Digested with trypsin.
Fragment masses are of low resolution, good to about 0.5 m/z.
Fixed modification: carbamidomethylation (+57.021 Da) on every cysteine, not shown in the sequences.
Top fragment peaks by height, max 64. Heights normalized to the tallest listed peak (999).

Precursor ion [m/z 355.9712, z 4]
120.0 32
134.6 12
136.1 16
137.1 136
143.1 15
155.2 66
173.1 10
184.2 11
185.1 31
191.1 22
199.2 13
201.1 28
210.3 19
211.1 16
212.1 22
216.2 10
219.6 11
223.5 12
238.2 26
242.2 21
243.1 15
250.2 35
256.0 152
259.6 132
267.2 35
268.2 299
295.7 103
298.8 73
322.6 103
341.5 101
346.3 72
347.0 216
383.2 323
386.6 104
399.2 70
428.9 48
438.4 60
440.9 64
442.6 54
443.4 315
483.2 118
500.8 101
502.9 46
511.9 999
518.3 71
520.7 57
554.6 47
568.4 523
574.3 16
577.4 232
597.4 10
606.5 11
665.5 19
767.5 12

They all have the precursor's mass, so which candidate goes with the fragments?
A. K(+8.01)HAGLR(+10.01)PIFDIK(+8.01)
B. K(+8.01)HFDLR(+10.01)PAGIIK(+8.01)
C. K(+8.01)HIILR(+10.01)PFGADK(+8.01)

Option B: K(+8.01)HFDLR(+10.01)PAGIIK(+8.01).

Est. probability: 0.99
Peak assignments:
| m/z | ion |
|---|---|
| 511.9 | b9-H2O 2+ |
| 568.4 | b10-H2O 2+ |
| 383.2 | y10 3+ |
| 443.4 | y8 2+ |
| 268.2 | y2 |
| 577.4 | b10 2+ |
| 137.1 | y1-H2O |
| 483.2 | b8-H2O 2+ |
| 386.6 | y7 2+ |
| 500.8 | y9 2+ |
| 518.3 | b4-H2O |
| 155.2 | y1 |
| 438.4 | y4 |
| 250.2 | y2-H2O |
| 120.0 | F immonium |